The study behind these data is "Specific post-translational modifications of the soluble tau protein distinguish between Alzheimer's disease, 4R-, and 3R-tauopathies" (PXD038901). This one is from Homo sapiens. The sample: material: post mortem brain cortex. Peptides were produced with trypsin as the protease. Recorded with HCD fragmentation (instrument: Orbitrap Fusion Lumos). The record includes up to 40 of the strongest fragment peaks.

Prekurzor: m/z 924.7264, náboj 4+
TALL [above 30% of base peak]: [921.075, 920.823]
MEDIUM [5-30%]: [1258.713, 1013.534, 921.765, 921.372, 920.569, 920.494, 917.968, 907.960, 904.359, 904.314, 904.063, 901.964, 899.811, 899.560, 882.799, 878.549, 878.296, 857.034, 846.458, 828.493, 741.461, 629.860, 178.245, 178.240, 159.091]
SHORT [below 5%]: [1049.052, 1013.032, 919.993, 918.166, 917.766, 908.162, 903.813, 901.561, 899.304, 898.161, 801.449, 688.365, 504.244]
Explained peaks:
741.46: y_6
828.49: y_7
1258.71: y_11
629.86: y_11(2+)
846.46: y_16(2+)
919.99: y_17(2+)
1013.03: y_18(2+)
504.24: b_5
688.37: b_7
801.45: b_8
159.09: imm W
920.49: y_17(2+)+i
1013.53: y_18(2+)+i
Match: LADFGLAIEVEGEQQAWFGFAGTPGYLSPEVLRK, 0.85
Mods: none; Precursor mass error: +2.5 ppm; Bonds covered: 9 of 33; Organism: Homo sapiens; Observed mass: 3694.876 Da; Order not shown by the fragments: L1-G5, L6-A7, E9-A16, G19-T23, P24-L27, P29-K34